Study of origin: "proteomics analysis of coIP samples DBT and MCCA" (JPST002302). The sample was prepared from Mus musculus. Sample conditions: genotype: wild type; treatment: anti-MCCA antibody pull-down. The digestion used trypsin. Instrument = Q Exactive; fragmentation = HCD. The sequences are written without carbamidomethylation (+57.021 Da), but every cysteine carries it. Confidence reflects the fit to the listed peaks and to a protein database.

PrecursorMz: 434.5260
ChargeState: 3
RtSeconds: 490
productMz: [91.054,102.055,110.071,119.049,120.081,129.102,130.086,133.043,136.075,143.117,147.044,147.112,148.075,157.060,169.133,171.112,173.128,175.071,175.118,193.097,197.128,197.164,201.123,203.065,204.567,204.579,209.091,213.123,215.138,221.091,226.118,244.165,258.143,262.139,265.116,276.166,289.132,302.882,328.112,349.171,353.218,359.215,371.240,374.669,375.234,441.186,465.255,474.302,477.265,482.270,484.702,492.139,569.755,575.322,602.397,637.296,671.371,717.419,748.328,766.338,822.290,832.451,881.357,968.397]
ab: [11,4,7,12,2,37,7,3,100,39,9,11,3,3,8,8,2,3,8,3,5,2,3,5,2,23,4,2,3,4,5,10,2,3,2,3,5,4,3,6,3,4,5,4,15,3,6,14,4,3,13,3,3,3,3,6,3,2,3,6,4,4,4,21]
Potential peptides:
  YGISDECKSDK [0.99]
Monoisotopic mass: 1300.5605 Da | Error: -3.3 ppm | Taxon: Mus musculus
Matched peaks:
m/z 102.055: Imm-E
m/z 129.102: y1-H2O
m/z 130.086: y1-NH3
m/z 133.043: Imm-C(cam)
m/z 136.075: Imm-Y
m/z 147.112: y1
m/z 193.097: a2
m/z 221.091: b2
m/z 258.143: int GIS
m/z 262.139: y2
m/z 349.171: y3
m/z 374.669: y6-H2O^2
m/z 441.186: y7^2
m/z 477.265: y4
m/z 484.702: y8^2
m/z 492.139: int SDEC
m/z 569.755: y10^2
m/z 637.296: y5
m/z 748.328: y6-H2O
m/z 766.338: y6
m/z 881.357: y7
m/z 968.397: y8